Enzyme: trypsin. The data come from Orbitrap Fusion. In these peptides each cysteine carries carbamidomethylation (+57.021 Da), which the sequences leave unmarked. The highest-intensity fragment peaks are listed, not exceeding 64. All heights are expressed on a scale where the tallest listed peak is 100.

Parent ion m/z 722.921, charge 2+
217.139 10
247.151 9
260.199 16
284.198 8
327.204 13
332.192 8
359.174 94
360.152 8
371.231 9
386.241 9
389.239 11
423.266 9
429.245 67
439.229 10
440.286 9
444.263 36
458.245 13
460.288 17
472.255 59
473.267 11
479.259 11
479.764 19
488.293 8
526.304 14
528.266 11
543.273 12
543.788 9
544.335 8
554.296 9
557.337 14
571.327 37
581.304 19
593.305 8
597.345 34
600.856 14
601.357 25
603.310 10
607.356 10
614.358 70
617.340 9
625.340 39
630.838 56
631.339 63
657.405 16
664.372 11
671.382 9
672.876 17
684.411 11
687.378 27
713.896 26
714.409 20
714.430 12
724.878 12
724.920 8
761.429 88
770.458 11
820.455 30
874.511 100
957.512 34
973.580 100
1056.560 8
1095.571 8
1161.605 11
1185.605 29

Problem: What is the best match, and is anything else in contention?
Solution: MINIVLFGKPGAGK - 0.99

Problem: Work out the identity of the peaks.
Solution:
217.139  a2
327.204  NIV internal
332.192  y4
359.174  b3
429.245  y5
440.286  INIV internal
444.263  a4
472.255  b4
554.296  b5-17
557.337  y6
571.327  b5
600.856  y12(2+)
614.358  y7
657.405  y13(2+)
684.411  b6
714.409  prec-17(2+)
761.429  y8
874.511  y9
973.580  y10
Probable second peptide in the scan: ALVGFHVGGFAEIK (2+), giving b3 284.198, y3 389.239, b6 625.340, y8 820.455, y9 957.512, b11 1056.560, y11 1161.605, b12 1185.605